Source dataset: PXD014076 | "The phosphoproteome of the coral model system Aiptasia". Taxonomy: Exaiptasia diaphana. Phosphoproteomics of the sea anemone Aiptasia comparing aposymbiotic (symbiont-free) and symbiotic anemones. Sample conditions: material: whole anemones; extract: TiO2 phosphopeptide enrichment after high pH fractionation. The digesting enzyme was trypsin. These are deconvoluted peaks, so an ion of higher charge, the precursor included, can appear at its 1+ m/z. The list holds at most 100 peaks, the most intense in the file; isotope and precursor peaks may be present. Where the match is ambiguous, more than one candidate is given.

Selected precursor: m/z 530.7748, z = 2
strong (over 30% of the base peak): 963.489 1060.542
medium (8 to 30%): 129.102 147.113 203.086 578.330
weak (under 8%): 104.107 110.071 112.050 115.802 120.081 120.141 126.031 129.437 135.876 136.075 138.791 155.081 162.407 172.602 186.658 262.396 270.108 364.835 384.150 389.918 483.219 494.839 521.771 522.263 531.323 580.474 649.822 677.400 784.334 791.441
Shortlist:
1) PGDNVGFNIK (near certain, 99%)
PTMs: none | Chemical formula: C47H73N13O15 | Calculated mass: 1059.5349 Da | Precursor error: +0.1 ppm | Organism: Exaiptasia diaphana | Cleavage: one end was not made by the enzyme | Order not fixed by the main ion series: G6-I9
Peak labels:
* 147.113 = y1
* 578.330 = y5
* 677.400 = y6
* 791.441 = y7
* 963.489 = y9
* 155.081 = b2
* 270.108 = b3
* 384.150 = b4
* 483.219 = b5
* 129.102 = y1-H2O
* 784.334 = b8-NH3
* 521.771 = prec-H2O^2
* 522.263 = prec-NH3^2
* 1060.542 = prec
* 120.081 = immonium F